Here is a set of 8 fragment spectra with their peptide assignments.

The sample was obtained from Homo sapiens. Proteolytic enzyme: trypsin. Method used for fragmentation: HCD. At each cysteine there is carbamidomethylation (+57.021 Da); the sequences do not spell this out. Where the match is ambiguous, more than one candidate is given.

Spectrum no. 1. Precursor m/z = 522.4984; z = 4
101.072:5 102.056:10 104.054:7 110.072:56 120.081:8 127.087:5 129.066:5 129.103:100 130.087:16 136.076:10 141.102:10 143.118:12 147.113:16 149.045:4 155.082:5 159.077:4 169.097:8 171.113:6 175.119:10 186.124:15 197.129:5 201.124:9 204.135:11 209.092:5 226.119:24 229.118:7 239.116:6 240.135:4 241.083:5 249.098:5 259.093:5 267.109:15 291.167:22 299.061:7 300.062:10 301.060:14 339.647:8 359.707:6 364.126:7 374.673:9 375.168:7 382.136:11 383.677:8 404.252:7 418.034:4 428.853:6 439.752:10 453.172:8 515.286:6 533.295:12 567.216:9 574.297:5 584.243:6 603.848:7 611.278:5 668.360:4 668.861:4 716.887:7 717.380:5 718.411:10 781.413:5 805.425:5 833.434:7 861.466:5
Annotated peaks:
102.056	immonium E
104.054	immonium M
110.072	immonium H
129.103	y1-H2O
130.087	y1-NH3
143.118	int AV-CO
147.113	y1
171.113	int AV
186.124	y2-H2O
201.124	int IS
204.135	y2
229.118	int VE
239.116	a2
241.083	int EE-H2O
249.098	b2-H2O
259.093	int EE
267.109	b2
291.167	y3
339.647	b6-NH3^2+
359.707	y7^2+
364.126	b3-H2O
374.673	b7-H2O^2+
375.168	b10^3+
382.136	b3
383.677	b7^2+
404.252	y4
453.172	b4
515.286	y5-H2O
533.295	y5
567.216	b5
718.411	y7
833.434	y8
Peptide: HEDANKAVEEMN(deam)GKEISGK (0.99)
Theoretical neutral mass: 2085.9637 Da | Share of listed intensity explained: 67% | Taxon: Homo sapiens | Measured neutral mass: 2085.964 Da

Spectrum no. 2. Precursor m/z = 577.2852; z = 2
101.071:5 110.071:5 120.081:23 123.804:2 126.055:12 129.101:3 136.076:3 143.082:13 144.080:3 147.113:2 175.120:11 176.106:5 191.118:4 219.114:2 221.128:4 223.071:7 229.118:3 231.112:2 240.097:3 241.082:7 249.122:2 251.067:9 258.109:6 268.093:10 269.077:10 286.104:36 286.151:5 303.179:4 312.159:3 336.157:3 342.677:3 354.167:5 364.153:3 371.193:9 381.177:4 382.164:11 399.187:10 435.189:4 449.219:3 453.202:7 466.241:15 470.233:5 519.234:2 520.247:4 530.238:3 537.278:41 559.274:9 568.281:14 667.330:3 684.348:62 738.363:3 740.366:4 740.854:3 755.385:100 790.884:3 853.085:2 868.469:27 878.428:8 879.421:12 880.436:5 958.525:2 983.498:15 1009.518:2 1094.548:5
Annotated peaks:
101.071	immonium Q
120.081	immonium F
136.076	immonium Y
143.082	a1
175.120	y1
191.118	int AF-CO
219.114	int AF
229.118	int DI
258.109	a2
268.093	b2-H2O
269.077	b2-NH3
286.104	b2
286.151	y2-NH3
303.179	y2
342.677	y5^2+
371.193	a3
381.177	b3-H2O
382.164	b3-NH3
399.187	b3
449.219	y3-NH3
453.202	b4-NH3
466.241	y3
520.247	y4-NH3
537.278	y4
568.281	prec-H2O^2+
684.348	y5
738.363	y6-NH3
755.385	y6
868.469	y7
983.498	y8
Peptide: (ac)-QDIAFAYQR (0.99)
Theoretical neutral mass: 1152.5564 Da | Share of listed intensity explained: 75% | Taxon: Homo sapiens | Measured neutral mass: 1152.556 Da

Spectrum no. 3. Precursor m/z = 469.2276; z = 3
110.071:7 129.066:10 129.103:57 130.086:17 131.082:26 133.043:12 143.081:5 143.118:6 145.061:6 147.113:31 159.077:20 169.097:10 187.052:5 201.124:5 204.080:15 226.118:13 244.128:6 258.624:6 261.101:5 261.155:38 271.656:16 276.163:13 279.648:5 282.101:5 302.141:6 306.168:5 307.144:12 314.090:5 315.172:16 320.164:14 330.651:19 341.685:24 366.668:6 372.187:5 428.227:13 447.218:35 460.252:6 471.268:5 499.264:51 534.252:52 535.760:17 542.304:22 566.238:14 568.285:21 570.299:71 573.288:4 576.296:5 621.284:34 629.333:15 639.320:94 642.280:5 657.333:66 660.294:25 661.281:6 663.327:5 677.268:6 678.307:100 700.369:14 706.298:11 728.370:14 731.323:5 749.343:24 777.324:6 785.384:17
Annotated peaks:
129.066	int AG
129.103	y1-H2O
130.086	y1-NH3
131.082	y2^2+
143.081	int AA
145.061	int GS
147.113	y1
159.077	int AS
244.128	y2-NH3
258.624	y5-H2O^2+
261.155	y2
302.141	y6-H2O^2+
320.164	b7-H2O^2+
330.651	y7-H2O^2+
372.187	y3-H2O
428.227	b4
447.218	y4
471.268	a5
499.264	b5
534.252	y5
542.304	a6
570.299	b6
621.284	y6
629.333	a7
639.320	b7-H2O
657.333	b7
660.294	y7-H2O
661.281	y7-NH3
678.307	y7
728.370	b8
749.343	y8
785.384	b9
Peptide: DRGVAASAGSSGENK (0.99)
Theoretical neutral mass: 1404.6593 Da | Share of listed intensity explained: 75% | Taxon: Homo sapiens | Measured neutral mass: 1404.661 Da

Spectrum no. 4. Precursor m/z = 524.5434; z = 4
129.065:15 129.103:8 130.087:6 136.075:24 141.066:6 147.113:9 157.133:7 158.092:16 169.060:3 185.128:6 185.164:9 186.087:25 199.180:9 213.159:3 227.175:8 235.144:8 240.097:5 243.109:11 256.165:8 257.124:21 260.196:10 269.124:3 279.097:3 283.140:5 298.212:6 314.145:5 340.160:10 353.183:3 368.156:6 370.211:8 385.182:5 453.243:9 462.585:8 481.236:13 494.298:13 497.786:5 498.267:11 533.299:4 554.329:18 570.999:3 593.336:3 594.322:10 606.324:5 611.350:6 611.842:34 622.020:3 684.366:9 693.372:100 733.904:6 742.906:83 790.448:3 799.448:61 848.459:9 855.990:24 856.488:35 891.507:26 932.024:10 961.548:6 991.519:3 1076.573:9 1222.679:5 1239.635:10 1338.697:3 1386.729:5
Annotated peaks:
129.065	b2
129.103	y1-H2O
130.087	y1-NH3
136.075	immonium Y
147.113	y1
157.133	int AL-CO
158.092	int AN-CO
185.128	int AL
185.164	int LV-CO
186.087	int AN
199.180	int LL-CO
213.159	int LV
227.175	int LL
243.109	b3
256.165	int AAL
257.124	int ANA
260.196	y2
279.097	int YD
298.212	int ALL
314.145	b4
368.156	b5-NH3
370.211	int NAAL
385.182	b5
462.585	y11^3+
481.236	b6-NH3
494.298	y4
497.786	y8^2+
498.267	b6
533.299	y13^3+
554.329	y9^2+
570.999	y14^3+
593.336	b7-H2O
594.322	b7-NH3
611.350	b7
611.842	y10^2+
684.366	y11-H2O^2+
693.372	y11^2+
733.904	y12-H2O^2+
742.906	y12^2+
790.448	y13-H2O^2+
799.448	y13^2+
855.990	y14^2+
856.488	y14^2+ isotope
891.507	y15^2+
1222.679	y10
Peptide: GANAALLVYDITRKDSFLK (0.99)
Theoretical neutral mass: 2094.1473 Da | Share of listed intensity explained: 86% | Taxon: Homo sapiens | Measured neutral mass: 2094.144 Da

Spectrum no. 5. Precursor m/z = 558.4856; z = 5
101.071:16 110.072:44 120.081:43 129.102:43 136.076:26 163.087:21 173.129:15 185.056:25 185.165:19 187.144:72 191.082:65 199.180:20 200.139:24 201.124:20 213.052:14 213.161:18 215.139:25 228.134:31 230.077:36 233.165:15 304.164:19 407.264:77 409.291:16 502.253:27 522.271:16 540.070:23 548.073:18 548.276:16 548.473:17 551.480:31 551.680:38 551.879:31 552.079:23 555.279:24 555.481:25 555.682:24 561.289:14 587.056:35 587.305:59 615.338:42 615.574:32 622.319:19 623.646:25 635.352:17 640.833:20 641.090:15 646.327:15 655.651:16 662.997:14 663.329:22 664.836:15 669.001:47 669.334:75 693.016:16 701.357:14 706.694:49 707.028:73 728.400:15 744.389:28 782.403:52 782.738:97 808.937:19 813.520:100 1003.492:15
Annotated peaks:
110.072	immonium H
120.081	immonium F
129.102	y1-H2O
136.076	immonium Y
213.052	b2-NH3
230.077	b2
522.271	y4
635.352	y5
669.001	y15^3+
669.334	y15^3+ isotope
706.694	y16^3+
707.028	y16^3+ isotope
744.389	y17^3+
782.403	y18^3+
782.738	y18^3+ isotope
Peptide: DNTINLIHTFRDYLHYHIKCSK (0.90)
Theoretical neutral mass: 2787.3915 Da | Share of listed intensity explained: 33% | Taxon: Homo sapiens | Measured neutral mass: 2787.392 Da

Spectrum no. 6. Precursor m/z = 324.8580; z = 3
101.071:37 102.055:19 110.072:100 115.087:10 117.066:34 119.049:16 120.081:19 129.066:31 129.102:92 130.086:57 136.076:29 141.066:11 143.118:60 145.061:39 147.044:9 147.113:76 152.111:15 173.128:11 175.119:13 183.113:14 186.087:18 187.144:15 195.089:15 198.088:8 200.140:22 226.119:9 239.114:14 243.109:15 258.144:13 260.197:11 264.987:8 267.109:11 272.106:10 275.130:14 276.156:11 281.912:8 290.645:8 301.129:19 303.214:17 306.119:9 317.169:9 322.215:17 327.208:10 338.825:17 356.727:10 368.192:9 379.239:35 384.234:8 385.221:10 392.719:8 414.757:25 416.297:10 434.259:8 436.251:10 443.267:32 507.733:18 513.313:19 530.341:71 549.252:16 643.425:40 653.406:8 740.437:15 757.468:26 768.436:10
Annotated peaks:
117.066	a2
129.102	y1-H2O
130.086	y1-NH3
145.061	b2
147.113	y1
198.088	b3-H2O
200.140	y3-NH3^2+
243.109	int GAN
260.197	y2
322.215	y5^2+
379.239	y6^2+
384.234	int INR
414.757	y7^2+
416.297	y3
443.267	y8^2+
513.313	y4-NH3
530.341	y4
643.425	y5
740.437	y6-NH3
757.468	y6
Peptide: SGANINRIK (0.99)
Theoretical neutral mass: 971.5512 Da | Share of listed intensity explained: 47% | Taxon: Homo sapiens | Measured neutral mass: 971.552 Da

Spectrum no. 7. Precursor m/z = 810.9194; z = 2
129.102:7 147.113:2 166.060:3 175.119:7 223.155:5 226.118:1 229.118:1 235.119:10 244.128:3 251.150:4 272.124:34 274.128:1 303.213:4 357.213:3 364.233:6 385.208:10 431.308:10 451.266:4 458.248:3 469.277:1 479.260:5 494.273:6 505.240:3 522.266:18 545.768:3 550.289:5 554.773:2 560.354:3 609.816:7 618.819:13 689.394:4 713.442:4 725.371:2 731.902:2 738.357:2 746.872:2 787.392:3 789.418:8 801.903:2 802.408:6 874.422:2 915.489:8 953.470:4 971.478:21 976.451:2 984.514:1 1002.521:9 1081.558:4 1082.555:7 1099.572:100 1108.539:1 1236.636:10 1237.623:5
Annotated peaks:
129.102	y1-H2O
147.113	y1
223.155	int LH-CO
235.119	int HP
244.128	a2
251.150	int LH
272.124	b2
303.213	y2
357.213	a3
364.233	int LLH
385.208	b3
431.308	y3
458.248	y7^2+
494.273	a4
522.266	b4
550.289	y9^2+
560.354	y4
609.816	y10-H2O^2+
618.819	y10^2+
689.394	y5
731.902	y12^2+
802.408	prec-NH3^2+
915.489	y7
984.514	y8-H2O
1002.521	y8
1081.558	y9-H2O
1082.555	y9-NH3
1099.572	y9
1236.636	y10
Peptide: (carb)-DLLHPSPEEEKRK (0.99)
Theoretical neutral mass: 1619.8267 Da | Share of listed intensity explained: 77% | Taxon: Homo sapiens | Measured neutral mass: 1619.824 Da

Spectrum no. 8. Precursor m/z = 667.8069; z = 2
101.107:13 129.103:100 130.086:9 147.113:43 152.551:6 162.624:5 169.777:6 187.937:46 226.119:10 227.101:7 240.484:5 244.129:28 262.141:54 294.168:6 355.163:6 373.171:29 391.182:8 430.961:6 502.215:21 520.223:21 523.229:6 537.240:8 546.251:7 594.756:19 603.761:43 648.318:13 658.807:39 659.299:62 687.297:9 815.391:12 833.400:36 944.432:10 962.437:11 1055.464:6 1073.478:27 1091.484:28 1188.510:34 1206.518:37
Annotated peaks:
101.107	a1
129.103	y1-H2O
130.086	y1-NH3
147.113	y1
226.119	b2-H2O
227.101	b2-NH3
244.129	b2
262.141	y2
355.163	b3-H2O
373.171	b3
391.182	y3
502.215	b4
520.223	y4
537.240	b9^2+
546.251	y9^2+
594.756	b10^2+
603.761	y10^2+
648.318	y5
658.807	prec-H2O^2+
659.299	prec-NH3^2+
687.297	b6
815.391	b7
833.400	y7
944.432	b8
962.437	y8
1055.464	b9-H2O
1073.478	b9
1091.484	y9
1188.510	b10
1206.518	y10
Peptide: KDEEGQKEEDK (0.99)
Theoretical neutral mass: 1333.5998 Da | Share of listed intensity explained: 90% | Taxon: Homo sapiens | Measured neutral mass: 1333.599 Da